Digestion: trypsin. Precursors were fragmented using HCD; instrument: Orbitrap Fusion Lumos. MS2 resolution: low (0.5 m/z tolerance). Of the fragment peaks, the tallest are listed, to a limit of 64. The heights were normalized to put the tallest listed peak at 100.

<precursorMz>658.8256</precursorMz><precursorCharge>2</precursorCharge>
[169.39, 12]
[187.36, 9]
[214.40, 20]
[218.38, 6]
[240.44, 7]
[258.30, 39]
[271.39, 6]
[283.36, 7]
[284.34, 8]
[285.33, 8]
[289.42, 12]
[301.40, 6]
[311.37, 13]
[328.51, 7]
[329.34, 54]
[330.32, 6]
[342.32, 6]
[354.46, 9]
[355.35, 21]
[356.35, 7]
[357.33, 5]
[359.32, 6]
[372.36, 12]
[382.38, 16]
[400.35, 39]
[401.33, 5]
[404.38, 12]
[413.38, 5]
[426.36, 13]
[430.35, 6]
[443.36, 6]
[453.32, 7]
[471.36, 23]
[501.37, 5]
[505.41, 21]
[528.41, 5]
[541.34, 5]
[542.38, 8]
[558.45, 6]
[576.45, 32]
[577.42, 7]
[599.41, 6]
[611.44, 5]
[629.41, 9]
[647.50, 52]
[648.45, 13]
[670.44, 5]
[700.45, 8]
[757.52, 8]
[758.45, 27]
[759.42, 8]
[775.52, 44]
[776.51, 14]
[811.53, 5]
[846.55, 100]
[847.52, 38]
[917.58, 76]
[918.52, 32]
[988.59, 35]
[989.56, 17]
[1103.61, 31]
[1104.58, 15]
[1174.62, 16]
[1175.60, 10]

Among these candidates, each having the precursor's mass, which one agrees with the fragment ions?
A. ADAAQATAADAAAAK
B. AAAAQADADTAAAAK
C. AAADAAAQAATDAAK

C. Compare the matched b and y ions: 10 for A, 11 for B and 18 for C.

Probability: 99%
Labelled peaks: 218.38 is y2, 289.42 is y3, 404.38 is y4, 505.41 is y5, 576.45 is y6, 647.50 is y7, 775.52 is y8, 846.55 is y9, 917.58 is y10, 988.59 is y11, 1103.61 is y12, 1174.62 is y13, 214.40 is b3, 329.34 is b4, 400.35 is b5, 471.36 is b6, 542.38 is b7, 670.44 is b8, 271.39 is y3-H2O, 558.45 is y6-H2O, 629.41 is y7-H2O, 757.52 is y8-H2O, 758.45 is y8-NH3, 311.37 is b4-H2O, 382.38 is b5-H2O, 453.32 is b6-H2O, 301.40 is a4, 372.36 is a5, 443.36 is a6, 401.33 is b5 iso1, 577.42 is y6 iso1, 648.45 is y7 iso1, 759.42 is y8-NH3 iso1, 776.51 is y8 iso1, 847.52 is y9 iso1, 918.52 is y10 iso1, 989.56 is y11 iso1, 1104.58 is y12 iso1, 1175.60 is y13 iso1